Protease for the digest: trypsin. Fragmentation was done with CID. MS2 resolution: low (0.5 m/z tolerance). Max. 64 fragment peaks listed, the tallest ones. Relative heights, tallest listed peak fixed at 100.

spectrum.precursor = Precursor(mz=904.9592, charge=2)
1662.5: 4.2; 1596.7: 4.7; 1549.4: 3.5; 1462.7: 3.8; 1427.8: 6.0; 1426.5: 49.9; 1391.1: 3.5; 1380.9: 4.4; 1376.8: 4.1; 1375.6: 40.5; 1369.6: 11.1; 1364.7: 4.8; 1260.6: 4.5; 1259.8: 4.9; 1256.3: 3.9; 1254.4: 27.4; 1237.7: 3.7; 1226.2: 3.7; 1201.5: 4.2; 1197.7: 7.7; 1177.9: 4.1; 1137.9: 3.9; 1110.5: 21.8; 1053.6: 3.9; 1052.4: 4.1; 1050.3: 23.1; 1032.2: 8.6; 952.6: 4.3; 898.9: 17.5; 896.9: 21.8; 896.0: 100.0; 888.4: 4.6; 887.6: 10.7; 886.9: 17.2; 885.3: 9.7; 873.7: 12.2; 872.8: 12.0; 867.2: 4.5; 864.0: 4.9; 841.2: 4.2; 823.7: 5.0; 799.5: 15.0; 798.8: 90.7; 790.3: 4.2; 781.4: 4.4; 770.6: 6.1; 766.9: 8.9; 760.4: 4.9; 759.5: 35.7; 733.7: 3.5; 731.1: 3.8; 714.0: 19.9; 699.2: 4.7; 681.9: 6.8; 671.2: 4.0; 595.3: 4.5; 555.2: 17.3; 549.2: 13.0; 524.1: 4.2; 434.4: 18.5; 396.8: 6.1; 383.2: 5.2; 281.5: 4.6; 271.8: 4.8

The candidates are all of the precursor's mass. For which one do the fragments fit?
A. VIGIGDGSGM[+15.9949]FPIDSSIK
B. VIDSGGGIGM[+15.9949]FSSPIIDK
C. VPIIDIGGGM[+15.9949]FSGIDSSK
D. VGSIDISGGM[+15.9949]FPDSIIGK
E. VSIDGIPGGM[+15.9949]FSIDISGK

A fits best.

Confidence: 0.99
Annotation: 896.0 is parent-H2O²⁺, 798.8 is y16²⁺, 1426.5 is y14, 1375.6 is b14, 759.5 is y7, 1254.4 is y12, 1050.3 is b11, 1110.5 is y10, 714.0 is y14²⁺, 434.4 is y4, 555.2 is b6, 549.2 is y5, 1369.6 is y13, 885.3 is b10-H2O, 1197.7 is y11, 383.2 is b4, 760.4 is y7+i, 1596.7 is y16, 699.2 is b8, 1260.6 is b13, 1376.8 is b14+i, 671.2 is a8, 1462.7 is b15